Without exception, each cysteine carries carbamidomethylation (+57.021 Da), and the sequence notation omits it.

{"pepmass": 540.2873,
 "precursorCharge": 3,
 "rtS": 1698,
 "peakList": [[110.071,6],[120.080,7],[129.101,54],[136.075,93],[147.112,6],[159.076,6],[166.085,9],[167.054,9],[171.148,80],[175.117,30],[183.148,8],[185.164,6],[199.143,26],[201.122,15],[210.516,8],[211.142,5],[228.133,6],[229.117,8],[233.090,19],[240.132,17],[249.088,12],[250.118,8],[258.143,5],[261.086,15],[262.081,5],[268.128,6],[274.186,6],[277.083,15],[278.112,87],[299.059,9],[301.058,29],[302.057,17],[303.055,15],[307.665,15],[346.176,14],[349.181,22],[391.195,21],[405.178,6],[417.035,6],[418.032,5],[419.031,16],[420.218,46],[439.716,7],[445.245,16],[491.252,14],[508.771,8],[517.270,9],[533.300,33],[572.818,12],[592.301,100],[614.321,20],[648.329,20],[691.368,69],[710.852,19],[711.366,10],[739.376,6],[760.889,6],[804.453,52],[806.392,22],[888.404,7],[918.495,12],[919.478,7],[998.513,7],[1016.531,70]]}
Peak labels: y1 +R (175.117); y3 +SS (349.181); y4 +A (420.218); y5 +L (533.300); y6 +D (648.329); y8 +GT (806.392); y9 +L (919.478); y10 +P (1016.531); y10++ (508.771); y11++ +K (572.818); y13++ +M[Oxidation]E (710.852); b2 +VV (199.143); b3 +M[Oxidation] (346.176); y10-H2O (998.513); a2 (171.148); M[Oxidation]EK internal (405.178)
Leading candidate: VVM[Oxidation]EKPLGTDLASSR
Assignment confidence: very high
Modified residues: oxidation on M3
Molecular formula: C68H119N19O24S
Calculated mass: 1617.8396 Da
Precursor mass error: +0.3 ppm
Explained intensity: 32%
Cleavages seen: 11 of 14
Neutral mass: 1617.840 Da

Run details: The digesting enzyme was trypsin. Spectra were acquired on Q Exactive HF-X.